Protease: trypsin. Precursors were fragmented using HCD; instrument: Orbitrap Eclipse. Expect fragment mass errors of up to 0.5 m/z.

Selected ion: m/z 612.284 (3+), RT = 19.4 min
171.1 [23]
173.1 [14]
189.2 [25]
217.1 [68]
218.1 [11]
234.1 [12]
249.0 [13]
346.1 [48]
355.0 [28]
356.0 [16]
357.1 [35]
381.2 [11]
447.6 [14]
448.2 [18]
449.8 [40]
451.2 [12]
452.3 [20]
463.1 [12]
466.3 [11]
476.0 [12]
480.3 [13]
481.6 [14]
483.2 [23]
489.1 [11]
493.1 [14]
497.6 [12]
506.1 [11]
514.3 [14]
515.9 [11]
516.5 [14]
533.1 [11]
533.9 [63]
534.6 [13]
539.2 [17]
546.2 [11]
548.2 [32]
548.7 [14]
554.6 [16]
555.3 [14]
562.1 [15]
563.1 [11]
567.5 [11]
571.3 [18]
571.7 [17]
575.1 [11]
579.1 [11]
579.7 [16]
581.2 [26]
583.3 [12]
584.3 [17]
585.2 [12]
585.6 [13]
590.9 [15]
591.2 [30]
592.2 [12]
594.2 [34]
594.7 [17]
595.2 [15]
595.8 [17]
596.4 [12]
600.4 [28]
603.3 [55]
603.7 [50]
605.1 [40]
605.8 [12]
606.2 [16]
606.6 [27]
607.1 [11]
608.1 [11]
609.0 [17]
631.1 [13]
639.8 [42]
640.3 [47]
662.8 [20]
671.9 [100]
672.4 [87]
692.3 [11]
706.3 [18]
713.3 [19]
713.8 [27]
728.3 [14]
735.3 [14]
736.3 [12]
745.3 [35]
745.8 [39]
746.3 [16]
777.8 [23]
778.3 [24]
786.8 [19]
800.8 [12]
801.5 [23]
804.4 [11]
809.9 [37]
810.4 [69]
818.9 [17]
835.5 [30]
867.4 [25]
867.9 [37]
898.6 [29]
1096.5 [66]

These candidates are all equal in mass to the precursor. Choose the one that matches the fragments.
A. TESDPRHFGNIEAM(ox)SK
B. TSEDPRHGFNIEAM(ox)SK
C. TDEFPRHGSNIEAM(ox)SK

TDEFPRHGSNIEAM(ox)SK, listed as C.

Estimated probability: 99%
Ion assignments:
a2	189.2
b2	217.1
y2	234.1
b3	346.1
y3	381.2
y4	452.3
b4	493.1
b9²⁺	514.3
b10²⁺	571.3
y5	581.2
p-H2O³⁺	606.6
y12²⁺	671.9
b12²⁺	692.3
b6-H2O or b13²⁺	728.3
y13²⁺	745.8
y14²⁺	809.9
y15²⁺	867.4